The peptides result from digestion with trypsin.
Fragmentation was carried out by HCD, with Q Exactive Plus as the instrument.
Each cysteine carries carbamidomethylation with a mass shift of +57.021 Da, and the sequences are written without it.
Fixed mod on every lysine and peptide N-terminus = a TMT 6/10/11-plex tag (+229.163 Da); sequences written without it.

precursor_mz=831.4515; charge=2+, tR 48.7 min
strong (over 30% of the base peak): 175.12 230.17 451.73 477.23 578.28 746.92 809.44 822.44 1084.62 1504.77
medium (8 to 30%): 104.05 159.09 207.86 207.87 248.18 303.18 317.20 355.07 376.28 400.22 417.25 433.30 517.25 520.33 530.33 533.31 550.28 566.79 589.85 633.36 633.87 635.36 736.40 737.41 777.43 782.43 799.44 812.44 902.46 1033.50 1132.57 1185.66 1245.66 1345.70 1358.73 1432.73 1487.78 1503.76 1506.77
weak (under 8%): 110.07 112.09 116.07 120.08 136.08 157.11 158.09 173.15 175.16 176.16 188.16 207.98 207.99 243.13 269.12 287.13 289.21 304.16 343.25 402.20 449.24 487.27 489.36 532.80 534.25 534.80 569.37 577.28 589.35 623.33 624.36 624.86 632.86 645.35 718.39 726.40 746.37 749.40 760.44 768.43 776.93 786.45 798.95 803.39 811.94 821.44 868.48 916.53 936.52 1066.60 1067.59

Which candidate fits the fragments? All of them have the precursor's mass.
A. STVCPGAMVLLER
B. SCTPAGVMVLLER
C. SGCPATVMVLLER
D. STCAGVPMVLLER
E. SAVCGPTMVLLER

Option B. Matched ions (b and y): 13 for A, 20 for B, 15 for C, 15 for D and 13 for E.

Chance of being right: 99%
Fragment assignments: 175.12 (y1+), 304.16 (y2+), 417.25 (y3+), 530.33 (y4+), 760.44 (y6+), 916.53 (y8+), 1084.62 (y10+), 1185.66 (y11+), 1345.70 (y12+), 317.20 (b1+), 477.23 (b2+), 578.28 (b3+), 746.37 (b5+), 803.39 (b6+), 902.46 (b7+), 1033.50 (b8+), 1132.57 (b9+), 1245.66 (b10+), 1358.73 (b11+), 1487.78 (b12+), 157.11 (y1-H2O+), 158.09 (y1-NH3+), 287.13 (y2-NH3+), 400.22 (y3-NH3+), 1066.60 (y10-H2O+), 1067.59 (y10-NH3+), 289.21 (a1+), 449.24 (a2+), 550.28 (a3+), 822.44 (parent-H2O++), 243.13 (LE internal), 104.05 (immonium M), 112.09 (immonium R-NH3), 230.17 (cleaved tag)